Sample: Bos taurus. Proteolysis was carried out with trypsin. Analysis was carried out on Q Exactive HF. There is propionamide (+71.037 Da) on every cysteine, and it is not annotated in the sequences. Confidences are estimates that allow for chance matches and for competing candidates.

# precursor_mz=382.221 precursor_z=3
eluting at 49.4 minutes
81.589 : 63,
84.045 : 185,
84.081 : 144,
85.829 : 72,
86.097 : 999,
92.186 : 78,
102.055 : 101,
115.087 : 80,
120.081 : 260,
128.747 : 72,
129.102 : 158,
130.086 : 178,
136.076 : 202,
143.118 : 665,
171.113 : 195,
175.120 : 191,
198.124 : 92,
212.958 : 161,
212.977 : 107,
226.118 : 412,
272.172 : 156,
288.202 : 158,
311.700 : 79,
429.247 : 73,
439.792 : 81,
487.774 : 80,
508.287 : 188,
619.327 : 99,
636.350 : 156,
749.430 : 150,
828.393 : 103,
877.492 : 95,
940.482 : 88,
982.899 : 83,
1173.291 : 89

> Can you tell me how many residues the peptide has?
Residue count: 10.

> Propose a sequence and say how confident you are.
AVPQLQGYLR 0.99

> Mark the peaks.
y1 175.120, y2 288.202, y4 508.287, y5 636.350, y6 749.430, y7 877.492, y8^2 487.774, b2 171.113, y5-NH3 619.327, a2 143.118, int PQ-CO 198.124, int PQ 226.118, imm Q-NH3 84.045, imm L/I 86.097, imm Y 136.076

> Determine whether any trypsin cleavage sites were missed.
It has none.

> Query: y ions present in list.
y1, y2, y4, y5, y6, y7 and y8.